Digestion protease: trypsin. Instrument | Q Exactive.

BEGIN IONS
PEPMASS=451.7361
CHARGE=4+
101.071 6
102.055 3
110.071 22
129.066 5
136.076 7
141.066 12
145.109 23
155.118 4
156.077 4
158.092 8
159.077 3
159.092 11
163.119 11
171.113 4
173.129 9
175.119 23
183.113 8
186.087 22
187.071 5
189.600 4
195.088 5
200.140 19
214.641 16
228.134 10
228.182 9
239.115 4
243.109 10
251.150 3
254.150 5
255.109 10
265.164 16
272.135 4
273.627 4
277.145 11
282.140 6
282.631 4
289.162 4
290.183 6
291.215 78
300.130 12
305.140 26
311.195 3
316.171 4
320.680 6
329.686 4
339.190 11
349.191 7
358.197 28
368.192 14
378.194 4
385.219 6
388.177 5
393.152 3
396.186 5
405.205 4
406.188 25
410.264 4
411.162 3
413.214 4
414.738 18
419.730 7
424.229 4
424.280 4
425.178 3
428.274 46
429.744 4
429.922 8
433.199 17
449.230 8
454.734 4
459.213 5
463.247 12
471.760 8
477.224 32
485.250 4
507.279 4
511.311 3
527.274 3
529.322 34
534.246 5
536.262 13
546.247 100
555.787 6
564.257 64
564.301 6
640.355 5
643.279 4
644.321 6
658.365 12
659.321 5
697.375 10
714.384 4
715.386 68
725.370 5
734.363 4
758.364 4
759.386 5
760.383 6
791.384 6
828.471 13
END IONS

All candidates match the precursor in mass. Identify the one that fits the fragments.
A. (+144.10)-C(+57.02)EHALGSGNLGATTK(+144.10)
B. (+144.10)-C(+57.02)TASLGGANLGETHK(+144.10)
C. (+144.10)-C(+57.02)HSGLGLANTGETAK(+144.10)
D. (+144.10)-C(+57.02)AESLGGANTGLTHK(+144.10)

B - (+144.10)-C(+57.02)TASLGGANLGETHK(+144.10).

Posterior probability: 0.99
Peak annotations:
  291.215 y(1)
  428.274 y(2)
  214.641 y(2) 2+
  529.322 y(3)
  265.164 y(3) 2+
  658.365 y(4)
  329.686 y(4) 2+
  715.386 y(5)
  358.197 y(5) 2+
  828.471 y(6)
  414.738 y(6) 2+
  471.760 y(7) 2+
  507.279 y(8) 2+
  564.301 y(10) 2+
  305.140 b(1)
  406.188 b(2)
  477.224 b(3)
  564.257 b(4)
  734.363 b(6)
  791.384 b(7)
  410.264 y(2)-H2O
  511.311 y(3)-H2O
  640.355 y(4)-H2O
  320.680 y(4)-H2O 2+
  697.375 y(5)-H2O
  349.191 y(5)-H2O 2+
  463.247 y(7)-NH3 2+
  527.274 y(9)-NH3 2+
  555.787 y(10)-NH3 2+
  388.177 b(2)-H2O
  459.213 b(3)-H2O
  546.247 b(4)-H2O
  277.145 a(1)
  378.194 a(2)
  449.230 a(3)
  536.262 a(4)
  101.071 int. GA-CO
  129.066 int. GA
  141.066 int. AS-H2O
  158.092 int. AN-CO
  159.077 int. AS
  171.113 int. LG
  186.087 int. AN
  187.071 int. GE
  200.140 int. NL-CO
  228.134 int. NL
  239.115 int. TH
  243.109 int. GAN
  300.130 int. GGAN
  425.178 int. GETH
  102.055 Imm-E
  110.071 Imm-H
  145.109 whole tag